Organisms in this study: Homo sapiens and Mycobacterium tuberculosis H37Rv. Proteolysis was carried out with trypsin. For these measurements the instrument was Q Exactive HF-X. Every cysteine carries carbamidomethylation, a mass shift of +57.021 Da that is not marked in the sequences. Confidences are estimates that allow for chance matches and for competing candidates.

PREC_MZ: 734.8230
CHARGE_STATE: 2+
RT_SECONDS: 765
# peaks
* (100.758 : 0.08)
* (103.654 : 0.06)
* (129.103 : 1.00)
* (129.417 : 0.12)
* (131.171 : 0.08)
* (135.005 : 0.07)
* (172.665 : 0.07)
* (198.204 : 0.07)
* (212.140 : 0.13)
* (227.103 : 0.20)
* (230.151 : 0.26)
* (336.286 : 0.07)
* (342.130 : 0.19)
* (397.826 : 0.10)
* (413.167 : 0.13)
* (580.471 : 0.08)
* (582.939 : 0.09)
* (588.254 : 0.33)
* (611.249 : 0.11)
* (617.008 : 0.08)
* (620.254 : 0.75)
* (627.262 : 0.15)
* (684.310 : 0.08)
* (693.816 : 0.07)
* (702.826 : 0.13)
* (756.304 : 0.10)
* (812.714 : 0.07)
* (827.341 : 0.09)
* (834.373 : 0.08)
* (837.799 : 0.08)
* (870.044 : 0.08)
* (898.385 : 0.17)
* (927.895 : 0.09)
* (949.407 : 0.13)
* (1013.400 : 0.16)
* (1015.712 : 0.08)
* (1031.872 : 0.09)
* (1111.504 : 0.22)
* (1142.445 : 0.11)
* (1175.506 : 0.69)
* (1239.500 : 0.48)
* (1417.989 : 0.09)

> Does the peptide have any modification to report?
Yes. To report: oxidation on M10 and oxidation on M12.

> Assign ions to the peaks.
627.262 y5, 756.304 y6 +E, 827.341 y7 +A, 898.385 y8 +A, 1013.400 y9 +D, 1142.445 y10 +E, 1239.500 y11 +P, 620.254 y11++, 684.310 y12++ +K, 230.151 b2 +TK, 949.407 y9-CH4SO, 1175.506 y11-CH4SO, 588.254 y11-CH4SO++, 611.249 y11-H2O++, 212.140 b2-H2O, 702.826 precursor-CH4SO++, 342.130 int(PED), 413.167 int(PEDA)

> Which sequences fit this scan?
TKPEDAAESM[Oxidation]AM[Oxidation]R (confidence 99%)

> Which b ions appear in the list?
b2.

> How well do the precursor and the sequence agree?
The computed m/z is 734.8240; the error is therefore -1.3 ppm.

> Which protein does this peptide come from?
Response regulator MprA (mprA, P9WGM9, Mycobacterium tuberculosis), residues 121 to 133.